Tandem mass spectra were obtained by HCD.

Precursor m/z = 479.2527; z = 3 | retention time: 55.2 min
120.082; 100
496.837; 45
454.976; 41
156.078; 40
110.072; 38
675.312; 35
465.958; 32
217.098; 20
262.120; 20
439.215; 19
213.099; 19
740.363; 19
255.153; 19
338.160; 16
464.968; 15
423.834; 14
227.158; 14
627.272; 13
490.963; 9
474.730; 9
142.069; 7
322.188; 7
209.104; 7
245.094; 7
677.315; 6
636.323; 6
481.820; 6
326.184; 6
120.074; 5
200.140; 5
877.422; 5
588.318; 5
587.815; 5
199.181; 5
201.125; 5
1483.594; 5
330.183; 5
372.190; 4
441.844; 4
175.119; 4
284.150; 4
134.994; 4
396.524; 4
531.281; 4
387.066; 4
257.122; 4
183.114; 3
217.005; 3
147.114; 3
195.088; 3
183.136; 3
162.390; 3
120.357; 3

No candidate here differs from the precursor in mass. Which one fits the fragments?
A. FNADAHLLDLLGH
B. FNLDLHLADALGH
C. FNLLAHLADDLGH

C

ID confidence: 99%
Labelled peaks:
110.072 immonium H
120.082 immonium F
156.078 y(1)
195.088 y(2)-H2O
209.104 int(AH)
213.099 y(2)
245.094 b(2)-NH3
262.120 b(2)
322.188 int(LAH)
326.184 y(3)
439.215 y(8) 2+
474.730 y(9) 2+
531.281 y(10) 2+
587.815 y(11) 2+
588.318 y(11) 2+ M+1
627.272 y(6)
636.323 y(12)-NH3 2+
740.363 y(7)
877.422 y(8)